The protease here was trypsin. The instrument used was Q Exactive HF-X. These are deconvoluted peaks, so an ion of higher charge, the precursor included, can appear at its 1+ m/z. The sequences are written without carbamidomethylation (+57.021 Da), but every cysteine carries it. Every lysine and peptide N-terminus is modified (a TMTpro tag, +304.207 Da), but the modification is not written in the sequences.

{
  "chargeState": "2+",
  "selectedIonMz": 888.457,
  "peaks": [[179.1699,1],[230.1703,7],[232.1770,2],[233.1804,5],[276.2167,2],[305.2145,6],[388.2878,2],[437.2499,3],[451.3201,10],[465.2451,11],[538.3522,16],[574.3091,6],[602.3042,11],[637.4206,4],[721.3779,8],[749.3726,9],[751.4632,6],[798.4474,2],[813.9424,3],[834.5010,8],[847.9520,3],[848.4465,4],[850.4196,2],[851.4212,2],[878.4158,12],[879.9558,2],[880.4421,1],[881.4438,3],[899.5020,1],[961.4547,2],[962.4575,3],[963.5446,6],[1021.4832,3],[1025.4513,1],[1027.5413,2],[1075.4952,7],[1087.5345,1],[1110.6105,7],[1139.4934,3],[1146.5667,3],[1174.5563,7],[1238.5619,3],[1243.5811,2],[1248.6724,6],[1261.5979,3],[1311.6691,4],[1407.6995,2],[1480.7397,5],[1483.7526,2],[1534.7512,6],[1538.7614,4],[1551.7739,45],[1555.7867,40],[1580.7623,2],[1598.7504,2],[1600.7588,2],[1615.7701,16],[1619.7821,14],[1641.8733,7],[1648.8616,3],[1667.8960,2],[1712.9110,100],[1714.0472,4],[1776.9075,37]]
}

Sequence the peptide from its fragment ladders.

Taking the precursor at m/z 888.457 with its charge of 2+, we get a neutral mass of 1774.899 Da.

In the y series, reading runs from the C-terminus and begins at water plus a proton (19.018):
y1 451.3201: +432.3023 = K(+304.21)
y2 538.3522: +87.0321 = S
y3 637.4206: +99.0684 = V
y4 751.4632: +114.0426 = N
y6 1027.5413: +276.0781 = tentatively E + M(+15.99), order unknown
y8 1311.6691: +284.1278 = tentatively F + H, order unknown
From the last y ion up to MH+: 464.24 = C(+57.02) with the terminal +304.21

With a proton (1.007) as the starting point, the b ladder from the N-terminus reads:
b1 465.2451: +464.2378 = C(+57.02) with the terminal +304.21
b2 602.3042: +137.0591 = H
b3 749.3726: +147.0684 = F
b4 878.4158: +129.0432 = E
b5 1025.4513: +147.0355 = M(+15.99)
b6 1139.4934: +114.0421 = N
b7 1238.5619: +99.0685 = V
Gap between the last b ion and the whole peptide (MH+, less water): 519.33 = tentatively K(+304.21) + S, order unknown

CHFEM(ox)NVSK matches; calculated mass 1774.899 Da.

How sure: almost certain, 99%
Fragment assignments: 305.21 cleaved tag, 437.25 a1, 451.32 y1, 465.25 b1, 538.35 y2, 574.31 a2, 602.30 b2, 637.42 y3, 721.38 a3, 749.37 b3, 751.46 y4, 834.50 y5-CH4SO, 850.42 a4, 878.42 b4, 961.45 b5-CH4SO, 963.54 y6-CH4SO, 1025.45 b5, 1027.54 y6, 1075.50 b6-CH4SO, 1110.61 y7-CH4SO, 1139.49 b6, 1174.56 b7-CH4SO, 1238.56 b7, 1261.60 b8-CH4SO, 1311.67 y8